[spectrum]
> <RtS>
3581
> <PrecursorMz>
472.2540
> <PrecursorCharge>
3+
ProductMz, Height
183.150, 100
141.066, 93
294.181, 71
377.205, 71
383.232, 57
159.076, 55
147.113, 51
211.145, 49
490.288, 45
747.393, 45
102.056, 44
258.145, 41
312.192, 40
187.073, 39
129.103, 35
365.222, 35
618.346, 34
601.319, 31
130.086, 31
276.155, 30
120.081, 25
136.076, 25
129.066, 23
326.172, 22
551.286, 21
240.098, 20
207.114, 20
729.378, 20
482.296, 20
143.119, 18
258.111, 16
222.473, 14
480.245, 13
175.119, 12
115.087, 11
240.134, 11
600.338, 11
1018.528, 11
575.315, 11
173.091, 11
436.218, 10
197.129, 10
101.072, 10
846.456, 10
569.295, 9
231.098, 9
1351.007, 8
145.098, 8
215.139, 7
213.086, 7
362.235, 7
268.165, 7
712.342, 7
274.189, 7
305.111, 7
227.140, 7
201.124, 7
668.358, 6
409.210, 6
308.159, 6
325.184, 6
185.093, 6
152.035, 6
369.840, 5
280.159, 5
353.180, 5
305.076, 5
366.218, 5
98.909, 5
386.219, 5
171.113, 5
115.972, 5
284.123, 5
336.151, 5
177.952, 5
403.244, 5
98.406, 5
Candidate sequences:
* ADPLTAVEQLTEK | confident, 99%
PTMs: none
Precursor error: +3.6 ppm
Backbone bonds with an ion: 10 of 12
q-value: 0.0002
Protein match: Pyruvate decarboxylase (SMACR_04539, A0A8S8ZR47)
Species: Sordaria macrospora
Order not shown by the fragments: A1-D2, T5-A6
Peak labels:
294.181 → int. PLT-18
377.205 → y_3
383.232 → int. PLTA
159.076 → a_2
147.113 → y_1
490.288 → y_4
747.393 → y_6
102.056 → immonium E
258.145 → y_2-18
312.192 → int. PLT
187.073 → b_2
129.103 → y_1-18
618.346 → y_5
601.319 → y_5-17
130.086 → y_1-17
276.155 → y_2
326.172 → int. DPL
551.286 → b_6-18
729.378 → y_6-18
482.296 → int. PLTAV
480.245 → b_5-18
600.338 → y_5-18
1018.528 → y_9
101.072 → immonium Q
846.456 → y_7
569.295 → b_6
668.358 → b_7
284.123 → b_3

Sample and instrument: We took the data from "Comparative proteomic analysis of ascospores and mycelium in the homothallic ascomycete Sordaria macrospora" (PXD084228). Sample source (organism): Sordaria macrospora. The study compares the proteomes of wild-type Sordaria macrospora sexual spores (ascospores) and vegetative mycelium to understand spore stress resistance. Three biological replicates per stage were analysed by label-free quantitative LC-MS after gel fractionation of each sample. Sample details: genotype: wild type; medium: SWG medium. Cleaved with trypsin. Measured on Q Exactive HF (HCD).